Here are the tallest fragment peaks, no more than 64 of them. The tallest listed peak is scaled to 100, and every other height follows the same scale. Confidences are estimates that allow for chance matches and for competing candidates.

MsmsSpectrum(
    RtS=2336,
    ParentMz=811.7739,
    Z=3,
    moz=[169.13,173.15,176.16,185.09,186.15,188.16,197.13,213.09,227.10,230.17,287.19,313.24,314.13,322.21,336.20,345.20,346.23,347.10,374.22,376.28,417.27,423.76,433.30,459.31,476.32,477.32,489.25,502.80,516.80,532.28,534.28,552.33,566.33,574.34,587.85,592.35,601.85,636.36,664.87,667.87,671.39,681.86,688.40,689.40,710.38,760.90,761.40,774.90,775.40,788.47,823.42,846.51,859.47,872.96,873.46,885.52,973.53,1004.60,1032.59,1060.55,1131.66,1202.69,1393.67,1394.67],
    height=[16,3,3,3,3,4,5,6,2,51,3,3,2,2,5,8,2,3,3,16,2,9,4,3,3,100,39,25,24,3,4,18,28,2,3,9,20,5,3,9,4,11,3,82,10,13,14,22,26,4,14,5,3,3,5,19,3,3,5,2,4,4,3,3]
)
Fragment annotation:
int. PV-CO	169.13
int. PD-CO	185.09
int. PV	197.13
int. PD	213.09
int. EP	227.10
whole tag	230.17
b1	287.19
int. PDT	314.13
y4-H2O^2	336.20
y4^2	345.20
a2	346.23
int. C[Carbamidomethyl]GE	347.10
b2	374.22
y1	376.28
b4^2	423.76
y2-H2O	459.31
y2	477.32
b3	489.25
b5^2	516.80
b6^2	566.33
y3-H2O	574.34
y3	592.35
b7^2	601.85
y4-H2O	671.39
b8^2	681.86
y4	689.40
b9^2	710.38
b10^2	774.90
b10^2 iso1	775.40
y5	788.47
b11^2	823.42
b4	846.51
b12^2	872.96
b12^2 iso1	873.46
y6	885.52
a5	1004.60
b5	1032.59
b6	1131.66
b7	1202.69
Plausible peptides:
- [TMT6plex]-GSDK[TMT6plex]WVAC[Carbamidomethyl]GEPVPDTK[TMT6plex], 99%
Formula: C99[13C]12H176N23[15N]3O32S
Calculated monoisotopic mass: 2432.2978 Da
Mass error: +0.8 ppm
Share of listed intensity explained: 80%
Backbone bonds with an ion: 15 of 15
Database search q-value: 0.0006
Protein match: Titin (Ttn, A2ASS6)
Species: Mus musculus

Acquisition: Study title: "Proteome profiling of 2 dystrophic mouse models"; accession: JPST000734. The sample analysed here came from Mus musculus. Sample details: strain: C57BL/6 background; material: tibialis anterior muscle; health: mixed: healthy and Duchenne muscular dystrophy models; multiplexed genotypes: wild type, mdx, mdx52 (3 mice each); fraction: IEF fraction 53. Proteolysis: trypsin. Note that the data were acquired on Q Exactive with HCD fragmentation.